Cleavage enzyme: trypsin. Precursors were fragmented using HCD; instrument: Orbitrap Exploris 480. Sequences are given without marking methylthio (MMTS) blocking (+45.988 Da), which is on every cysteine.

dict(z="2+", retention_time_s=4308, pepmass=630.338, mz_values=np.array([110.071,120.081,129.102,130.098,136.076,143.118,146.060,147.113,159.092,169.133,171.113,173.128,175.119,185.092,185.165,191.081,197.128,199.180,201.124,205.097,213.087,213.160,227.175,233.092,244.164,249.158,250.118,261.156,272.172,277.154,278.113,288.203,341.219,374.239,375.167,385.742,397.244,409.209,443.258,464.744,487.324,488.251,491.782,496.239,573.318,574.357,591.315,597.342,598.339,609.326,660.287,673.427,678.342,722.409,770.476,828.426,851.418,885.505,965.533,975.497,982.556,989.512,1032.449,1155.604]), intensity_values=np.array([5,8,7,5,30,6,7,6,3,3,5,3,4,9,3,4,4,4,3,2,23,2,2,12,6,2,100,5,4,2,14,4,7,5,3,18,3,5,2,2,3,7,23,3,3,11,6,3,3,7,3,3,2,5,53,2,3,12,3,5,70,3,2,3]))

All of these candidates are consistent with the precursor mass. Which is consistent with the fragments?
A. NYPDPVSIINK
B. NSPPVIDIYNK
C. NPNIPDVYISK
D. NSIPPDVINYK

A, which is NYPDPVSIINK. Matched b and y ions per candidate: 15 for A, 3 for B, 2 for C and 2 for D.

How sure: very high, 99%
Ion assignments:
y1-H2O+	129.102
immonium Y	136.076
y1+	147.113
internal PV-CO	169.133
internal SI-CO	173.128
internal PD-CO	185.092
internal PV	197.128
internal II-CO	199.180
internal SI	201.124
internal PD	213.087
internal II	227.175
a2+	250.118
y2+	261.156
b2+	278.113
internal IIN	341.219
y3+	374.239
b3+	375.167
y7++	385.742
internal PVSI	397.244
internal PDPV	409.209
y8++	443.258
y4+	487.324
y9++	491.782
internal PDPVS	496.239
y10++	573.318
y5+	574.357
internal PDPVSI	609.326
y6+	673.427
y7+	770.476
y8+	885.505
y9-NH3+	965.533
y9+	982.556